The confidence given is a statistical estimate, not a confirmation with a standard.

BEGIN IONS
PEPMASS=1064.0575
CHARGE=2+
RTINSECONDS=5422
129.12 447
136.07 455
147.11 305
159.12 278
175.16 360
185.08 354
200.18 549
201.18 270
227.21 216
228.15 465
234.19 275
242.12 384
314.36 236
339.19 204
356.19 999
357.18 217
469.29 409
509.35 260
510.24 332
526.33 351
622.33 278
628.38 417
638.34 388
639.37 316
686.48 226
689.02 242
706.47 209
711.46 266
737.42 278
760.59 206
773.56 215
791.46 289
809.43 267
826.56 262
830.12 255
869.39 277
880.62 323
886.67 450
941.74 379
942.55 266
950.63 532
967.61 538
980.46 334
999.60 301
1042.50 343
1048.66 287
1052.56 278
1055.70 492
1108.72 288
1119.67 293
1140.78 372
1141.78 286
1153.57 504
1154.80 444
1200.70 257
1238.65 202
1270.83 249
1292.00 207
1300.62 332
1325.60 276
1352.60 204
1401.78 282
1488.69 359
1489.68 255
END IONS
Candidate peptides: {"NLQLGISTFWSLEKFESK": "99%"}
Chemical formula: C99H151N23O29 | Calculated mass: 2126.1048 Da | Mass error: -2.0 ppm | Explained intensity: 46% | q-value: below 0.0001 | Source protein: Kinesin-like protein KIF14 (Kif14, L0N7N1) | Residues: 1165-1182 | Precursor neutral mass: 2126.100 Da
Interpreted peaks:
y1-H2O: 129.12
y1: 147.11
imm(W): 159.12
a2: 200.18
b2: 228.15
y2: 234.19
b3-NH3: 339.19
b3: 356.19
b3 M+1: 357.18
b4: 469.29
b5-NH3: 509.35
y4: 510.24
b5: 526.33
b6-NH3: 622.33
y5: 638.34
b8-H2O: 809.43
y14(2+): 830.12
y7: 880.62
y15(2+): 886.67
y16(2+): 950.63
y8: 967.61
y9: 1153.57
y10: 1300.62
y11: 1401.78
y12: 1488.69

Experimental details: Taxon: Mus musculus. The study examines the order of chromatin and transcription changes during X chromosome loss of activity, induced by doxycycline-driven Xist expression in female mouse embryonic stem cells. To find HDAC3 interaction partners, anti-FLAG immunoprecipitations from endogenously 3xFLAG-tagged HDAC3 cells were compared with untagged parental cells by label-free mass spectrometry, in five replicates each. Sample details: strain: TX1072 female embryonic stem cell line or derived clone; material: embryonic stem cell nuclear extract; extract: anti-FLAG immunoprecipitation, on-bead digest. Digestion was done with trypsin. Fragmentation by HCD; spectra measured on Orbitrap Fusion. Expect fragment mass errors of up to 0.5 m/z.